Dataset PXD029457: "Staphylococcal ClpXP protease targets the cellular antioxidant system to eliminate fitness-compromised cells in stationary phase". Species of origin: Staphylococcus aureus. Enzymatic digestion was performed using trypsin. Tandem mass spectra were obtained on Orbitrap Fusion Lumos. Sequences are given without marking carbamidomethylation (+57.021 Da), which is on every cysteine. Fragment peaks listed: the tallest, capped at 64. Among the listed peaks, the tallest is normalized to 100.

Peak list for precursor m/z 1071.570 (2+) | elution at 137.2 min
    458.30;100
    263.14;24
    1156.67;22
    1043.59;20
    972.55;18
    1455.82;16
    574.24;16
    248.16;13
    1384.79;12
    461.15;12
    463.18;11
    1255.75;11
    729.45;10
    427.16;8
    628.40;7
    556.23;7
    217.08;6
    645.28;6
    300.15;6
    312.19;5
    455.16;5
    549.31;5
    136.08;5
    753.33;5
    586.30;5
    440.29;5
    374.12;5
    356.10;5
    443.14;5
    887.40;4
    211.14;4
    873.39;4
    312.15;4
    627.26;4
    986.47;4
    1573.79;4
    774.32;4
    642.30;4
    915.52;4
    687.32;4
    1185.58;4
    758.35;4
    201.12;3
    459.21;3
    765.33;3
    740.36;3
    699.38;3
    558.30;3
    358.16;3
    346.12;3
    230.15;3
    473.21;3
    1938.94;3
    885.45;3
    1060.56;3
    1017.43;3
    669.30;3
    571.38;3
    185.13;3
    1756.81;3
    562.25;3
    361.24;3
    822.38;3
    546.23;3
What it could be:
- LSEEDIAEVIAGWTGIPLTK (almost certain, 99%)
PTMs: none
Theoretical neutral mass: 2141.1256 Da
Intensity explained: 71%
Backbone bonds with an ion: 16 of 19
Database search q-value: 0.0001
Protein: ATP-dependent Clp protease ATP-binding subunit ClpC (clpC, Q99W78)
Location: 471-490
Organism: Staphylococcus aureus
Neutral mass: 2141.125 Da
Termini: one end was not made by the enzyme
Peak labels:
m/z 185.13: IA internal
m/z 201.12: b2
m/z 211.14: IP internal
m/z 217.08: SE internal
m/z 230.15: y2-H2O
m/z 248.16: y2
m/z 300.15: DIA internal
m/z 312.15: b3-H2O
m/z 312.19: PLT internal
m/z 346.12: SEE internal
m/z 358.16: EDI internal
m/z 361.24: y3
m/z 374.12: EED internal
m/z 440.29: y4-H2O
m/z 458.30: y4
m/z 459.21: b4
m/z 461.15: SEED internal
m/z 556.23: b5-H2O
m/z 571.38: y5
m/z 574.24: b5
m/z 628.40: y6
m/z 687.32: b6
m/z 729.45: y7
m/z 740.36: b7-H2O
m/z 758.35: b7
m/z 887.40: b8
m/z 915.52: y8
m/z 972.55: y9
m/z 986.47: b9
m/z 1043.59: y10
m/z 1156.67: y11
m/z 1255.75: y12
m/z 1384.79: y13
m/z 1455.82: y14